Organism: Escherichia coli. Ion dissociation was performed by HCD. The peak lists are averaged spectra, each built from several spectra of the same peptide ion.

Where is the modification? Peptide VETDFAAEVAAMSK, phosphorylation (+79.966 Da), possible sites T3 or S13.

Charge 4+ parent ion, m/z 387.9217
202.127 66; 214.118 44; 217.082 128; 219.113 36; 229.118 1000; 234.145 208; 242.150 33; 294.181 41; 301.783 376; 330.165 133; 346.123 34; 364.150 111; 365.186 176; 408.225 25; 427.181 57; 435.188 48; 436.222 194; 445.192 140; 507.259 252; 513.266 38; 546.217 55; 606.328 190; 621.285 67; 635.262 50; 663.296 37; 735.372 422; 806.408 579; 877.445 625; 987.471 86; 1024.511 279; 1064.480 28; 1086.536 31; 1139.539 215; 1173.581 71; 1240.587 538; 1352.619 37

So it is T3: VET(ph)DFAAEVAAMSK. The evidence from y7 at 735.372, y8 at 806.408 and y9 at 877.445 fits T3 and not S13.

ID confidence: very high
Ion assignments: y2 234.145, y3 365.186, y4 436.222, y5 507.259, y6 606.328, y7 735.372, y8 806.408, y9 877.445, y10 1024.511, y11 1139.539, b2 229.118, b4-98 427.181, internal FA 219.113, internal VAA 242.150